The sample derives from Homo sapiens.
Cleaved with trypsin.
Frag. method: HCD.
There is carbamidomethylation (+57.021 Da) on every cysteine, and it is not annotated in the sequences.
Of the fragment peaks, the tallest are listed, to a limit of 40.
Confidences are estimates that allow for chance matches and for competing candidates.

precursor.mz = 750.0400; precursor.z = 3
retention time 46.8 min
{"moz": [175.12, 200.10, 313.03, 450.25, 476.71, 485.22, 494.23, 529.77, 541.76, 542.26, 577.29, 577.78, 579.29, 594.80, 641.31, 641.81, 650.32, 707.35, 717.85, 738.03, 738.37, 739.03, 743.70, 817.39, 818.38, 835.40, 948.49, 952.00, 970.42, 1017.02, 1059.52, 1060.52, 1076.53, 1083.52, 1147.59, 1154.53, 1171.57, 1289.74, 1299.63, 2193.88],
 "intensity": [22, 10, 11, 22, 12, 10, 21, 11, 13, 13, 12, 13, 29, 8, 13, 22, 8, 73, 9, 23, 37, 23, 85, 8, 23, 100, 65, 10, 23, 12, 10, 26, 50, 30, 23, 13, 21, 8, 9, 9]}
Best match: QSEQQRETLAQLQQEFQR with an M+1 precursor
How sure: strong
Calculated monoisotopic mass: 2246.1040 Da
Bond coverage: 10 of 17
Species: Homo sapiens
Measured neutral mass: 2247.098 Da (M+1 peak)
Residues the ladder does not order: Q1-E3, Q4-T8, F16-Q17
Fragment ions: 175.12 y1 | 200.10 int. AQ | 450.25 y3 | 485.22 b8-18^2+ | 494.23 b8^2+ | 529.77 y8-18^2+ | 541.76 b9-18^2+ | 542.26 b9-17^2+ | 577.29 b10-18^2+ | 577.78 b10-17^2+ | 579.29 y4 | 641.31 b11-18^2+ | 641.81 b11-17^2+ | 650.32 b11^2+ | 707.35 y5 | 743.70 precursor-18^3+ | 817.39 y6-18 | 818.38 y6-17 | 835.40 y6 | 948.49 y7 | 952.00 y15^2+ | 970.42 b8-17 | 1059.52 y8-17 | 1060.52 y8-17 isotope | 1076.53 y8 | 1083.52 b9-17 | 1147.59 y9 | 1154.53 b10-17 | 1171.57 b10 | 1299.63 b11